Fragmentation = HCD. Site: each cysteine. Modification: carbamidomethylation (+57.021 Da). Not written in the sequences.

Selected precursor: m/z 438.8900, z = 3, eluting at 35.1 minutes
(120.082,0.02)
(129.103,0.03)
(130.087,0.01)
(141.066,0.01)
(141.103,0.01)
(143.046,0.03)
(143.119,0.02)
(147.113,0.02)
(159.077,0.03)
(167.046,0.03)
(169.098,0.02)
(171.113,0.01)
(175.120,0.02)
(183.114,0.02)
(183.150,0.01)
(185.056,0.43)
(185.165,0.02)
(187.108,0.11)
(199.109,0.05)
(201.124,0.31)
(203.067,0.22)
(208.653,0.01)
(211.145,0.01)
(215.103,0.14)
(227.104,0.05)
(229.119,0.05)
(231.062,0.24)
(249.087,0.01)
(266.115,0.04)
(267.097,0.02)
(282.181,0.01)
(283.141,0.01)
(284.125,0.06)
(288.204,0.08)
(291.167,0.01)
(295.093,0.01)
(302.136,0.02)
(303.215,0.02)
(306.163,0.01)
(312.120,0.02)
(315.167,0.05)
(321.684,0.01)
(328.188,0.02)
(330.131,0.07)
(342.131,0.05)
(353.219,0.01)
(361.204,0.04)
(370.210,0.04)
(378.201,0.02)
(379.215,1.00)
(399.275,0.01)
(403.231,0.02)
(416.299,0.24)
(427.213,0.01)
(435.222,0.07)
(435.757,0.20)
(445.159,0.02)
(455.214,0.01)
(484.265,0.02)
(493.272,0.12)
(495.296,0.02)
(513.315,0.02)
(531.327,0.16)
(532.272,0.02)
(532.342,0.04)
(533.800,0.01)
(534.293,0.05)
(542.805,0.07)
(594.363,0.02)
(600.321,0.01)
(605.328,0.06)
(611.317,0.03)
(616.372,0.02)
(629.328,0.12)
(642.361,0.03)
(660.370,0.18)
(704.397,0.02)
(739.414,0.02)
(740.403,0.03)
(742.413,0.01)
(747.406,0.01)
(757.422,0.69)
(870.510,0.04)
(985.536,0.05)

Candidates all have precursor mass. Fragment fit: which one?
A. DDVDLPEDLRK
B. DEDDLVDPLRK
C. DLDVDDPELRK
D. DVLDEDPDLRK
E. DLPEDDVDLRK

Answer: A
The b and y ion matches total 17 for A, 5 for B, 8 for C, 8 for D and 8 for E.

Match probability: 0.99
Fragment matches: {"y1": 147.113, "y2": 303.215, "y3": 416.299, "y3²⁺": 208.653, "y4": 531.327, "y5": 660.370, "y6": 757.422, "y6²⁺": 379.215, "y7": 870.510, "y7²⁺": 435.757, "y8": 985.536, "y8²⁺": 493.272, "y9²⁺": 542.805, "y10²⁺": 600.321, "b2": 231.062, "b3": 330.131, "b4": 445.159, "y1-H2O": 129.103, "y1-NH3": 130.087, "y3-NH3": 399.275, "y4-H2O": 513.315, "y5-H2O": 642.361, "y5-H2O²⁺": 321.684, "y6-H2O": 739.414, "y6-NH3": 740.403, "y6-H2O²⁺": 370.210, "y8-H2O²⁺": 484.265, "y9-H2O²⁺": 533.800, "y9-NH3²⁺": 534.293, "b3-H2O": 312.120, "a2": 203.067, "a3": 302.136, "internal-LP-CO": 183.150, "internal-DV-CO": 187.108, "internal-PE-CO": 199.109, "internal-DL-CO": 201.124, "internal-LP": 211.145, "internal-DV": 215.103, "internal-PE": 227.104, "internal-DL": 229.119, "internal-VDL": 328.188, "internal-PED": 342.131, "internal-DLPE": 455.214, "internal-PEDLR": 611.317}